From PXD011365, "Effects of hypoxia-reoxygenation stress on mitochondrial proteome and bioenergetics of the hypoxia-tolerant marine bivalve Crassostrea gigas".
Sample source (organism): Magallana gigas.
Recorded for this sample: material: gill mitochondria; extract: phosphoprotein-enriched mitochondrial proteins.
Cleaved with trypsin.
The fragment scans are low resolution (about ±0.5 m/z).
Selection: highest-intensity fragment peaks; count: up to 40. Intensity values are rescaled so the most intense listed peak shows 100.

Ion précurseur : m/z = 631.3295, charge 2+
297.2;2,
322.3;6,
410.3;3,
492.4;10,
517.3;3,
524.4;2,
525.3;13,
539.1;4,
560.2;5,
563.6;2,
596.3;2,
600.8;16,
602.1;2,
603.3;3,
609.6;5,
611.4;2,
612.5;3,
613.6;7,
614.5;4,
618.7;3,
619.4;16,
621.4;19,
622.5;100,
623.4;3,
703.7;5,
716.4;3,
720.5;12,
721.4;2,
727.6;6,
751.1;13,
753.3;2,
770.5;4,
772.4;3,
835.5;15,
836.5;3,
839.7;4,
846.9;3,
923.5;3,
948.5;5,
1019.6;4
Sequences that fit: {"QNALDVEGIFR": "high, 99%"}
Explained intensity: 65%
What each peak is: 322.3 -> y2 | 492.4 -> y4 | 621.4 -> y5 | 720.5 -> y6 | 835.5 -> y7 | 948.5 -> y8 | 1019.6 -> y9 | 770.5 -> b7 | 603.3 -> y5-18 | 297.2 -> b3-17 | 410.3 -> b4-17 | 524.4 -> b5-18 | 525.3 -> b5-17 | 753.3 -> b7-17 | 923.5 -> b9-17 | 622.5 -> precursor-18(2+) | 721.4 -> y6 13C | 836.5 -> y7 13C